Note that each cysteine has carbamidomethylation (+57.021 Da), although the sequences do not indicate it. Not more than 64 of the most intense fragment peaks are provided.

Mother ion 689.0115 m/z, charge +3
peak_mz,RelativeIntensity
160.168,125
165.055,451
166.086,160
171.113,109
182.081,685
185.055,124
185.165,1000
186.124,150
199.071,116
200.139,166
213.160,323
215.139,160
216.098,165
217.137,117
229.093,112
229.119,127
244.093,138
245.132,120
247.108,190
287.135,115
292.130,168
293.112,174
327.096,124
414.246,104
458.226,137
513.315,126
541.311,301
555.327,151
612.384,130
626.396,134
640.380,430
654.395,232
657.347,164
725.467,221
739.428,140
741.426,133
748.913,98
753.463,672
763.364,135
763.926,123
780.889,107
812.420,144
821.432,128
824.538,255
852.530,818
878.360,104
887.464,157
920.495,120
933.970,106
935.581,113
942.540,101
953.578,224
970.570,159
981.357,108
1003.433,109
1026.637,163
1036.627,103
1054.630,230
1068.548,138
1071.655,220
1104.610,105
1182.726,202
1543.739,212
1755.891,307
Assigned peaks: 182.08 -> y1; 213.16 -> b2; 555.33 -> b5; 654.40 -> b6; 753.46 -> b7; 852.53 -> b8; 953.58 -> b9; 1054.63 -> b10; 1182.73 -> b11; 1755.89 -> b16; 292.13 -> y2-H2O; 293.11 -> y2-NH3; 1036.63 -> b10-H2O; 640.38 -> b12-NH3++; 812.42 -> b15-NH3++; 933.97 -> b17-NH3++; 185.17 -> a2; 626.40 -> a6; 725.47 -> a7; 824.54 -> a8; 1026.64 -> a10; 171.11 -> internal VA; 216.10 -> internal DQ-CO; 229.09 -> internal NN; 244.09 -> internal DQ
Candidate: LVADRVVVTTKNNDDDQY
Confidence: 99%
Not ruled out: none
Mods: none; Formula: C87H141N25O33; Calculated monoisotopic mass: 2064.0124 Da; Precursor error: +0.1 ppm; Bond coverage: 10 of 17; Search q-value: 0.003; Organism: Caenorhabditis elegans; Precursor neutral mass: 2064.013 Da

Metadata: The sample under study is from Caenorhabditis elegans. Recorded for this sample: strain: syp-4::ha(ie29); gfp::cosa-1(meIs8); genotype: HA-tagged SYP-4, GFP-tagged COSA-1; material: meiotic nuclei from germline; time: young adult (48 hours after L1); medium: peptone-enriched nematode growth medium with E. coli OP50; treatment: bait: anti-HA antibody (SYP-4::HA); extract: anti-HA immunoprecipitation, in-gel digestion. Enzymatic digestion was performed using chymotrypsin.